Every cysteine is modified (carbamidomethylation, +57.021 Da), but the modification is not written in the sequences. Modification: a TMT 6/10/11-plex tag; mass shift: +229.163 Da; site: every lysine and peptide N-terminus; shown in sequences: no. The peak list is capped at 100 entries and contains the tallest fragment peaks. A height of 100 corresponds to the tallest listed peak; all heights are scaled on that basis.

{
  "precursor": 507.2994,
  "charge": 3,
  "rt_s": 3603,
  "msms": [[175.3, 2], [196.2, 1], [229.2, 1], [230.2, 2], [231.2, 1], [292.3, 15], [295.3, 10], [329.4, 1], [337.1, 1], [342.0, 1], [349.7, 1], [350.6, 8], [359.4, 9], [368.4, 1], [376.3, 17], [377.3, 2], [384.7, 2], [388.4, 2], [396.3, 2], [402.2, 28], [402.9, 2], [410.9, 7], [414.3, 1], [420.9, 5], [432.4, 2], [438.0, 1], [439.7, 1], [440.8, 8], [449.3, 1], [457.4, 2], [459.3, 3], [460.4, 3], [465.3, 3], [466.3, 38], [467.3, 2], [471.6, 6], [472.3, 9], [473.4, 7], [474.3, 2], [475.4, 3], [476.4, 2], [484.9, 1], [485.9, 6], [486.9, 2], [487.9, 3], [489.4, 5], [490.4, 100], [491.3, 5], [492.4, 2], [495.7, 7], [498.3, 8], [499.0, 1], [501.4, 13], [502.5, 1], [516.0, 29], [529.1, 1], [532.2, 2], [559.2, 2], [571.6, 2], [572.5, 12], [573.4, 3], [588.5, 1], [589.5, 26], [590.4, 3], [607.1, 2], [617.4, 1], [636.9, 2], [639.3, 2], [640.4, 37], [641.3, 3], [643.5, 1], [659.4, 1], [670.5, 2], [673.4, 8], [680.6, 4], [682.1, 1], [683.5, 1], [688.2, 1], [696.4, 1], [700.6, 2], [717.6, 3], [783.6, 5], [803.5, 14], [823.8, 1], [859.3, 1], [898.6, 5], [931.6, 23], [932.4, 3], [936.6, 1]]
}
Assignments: 376.3: y1 +K, 490.4: y2 +N, 295.3: y3 2+ +V, 717.6: y4 +Q, 359.4: y4 2+, 440.8: y5 2+ +Y, 472.3: b2 +LE, 640.4: b4 +PA, 803.5: b5 +Y, 402.2: b5 2+, 931.6: b6 +Q, 466.3: b6 2+, 516.0: b7 2+ +V, 457.4: b6-H2O 2+, 589.5: y8 2+ or y3, 501.4: p-H2O 3+, 377.3: y1 isotope, 491.3: y2 isotope, 641.3: b4 isotope, 932.4: b6 isotope
Suggested sequence: LEPAYQVNK - 0.99
Modifications: only the fixed ones | Elemental formula: C64[13C]8H116N14[15N]2O19 | Monoisotopic mass: 1518.8812 Da | Explained intensity: 66% | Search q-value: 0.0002 | Protein: Myosin-binding protein C, cardiac-type (Mybpc3, O70468) | Protein positions: 365-373 | Neutral mass: 1518.876 Da | Residues the ladder does not order: L1-E2, P3-A4

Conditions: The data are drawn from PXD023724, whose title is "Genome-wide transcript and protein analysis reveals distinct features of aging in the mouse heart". In terms of species, the sample is from Mus musculus. Whole hearts lysed in SDS buffer, reduced/alkylated, methanol/chloroform precipitated, Lys-C/trypsin digested, TMT 10-plex labelled, basic reversed-phase fractionated into 24 fractions, LC-MS/MS on Orbitrap Fusion. Experimental condition: strain: Diversity Outbred; material: heart; mixed in run: 10 mice of ages 6, 12 and 18 months, both sexes. Digestion enzyme: trypsin. Spectra were acquired by CID fragmentation; the instrument was Orbitrap Fusion. Low-resolution MS/MS; allow 0.5 m/z on fragment masses.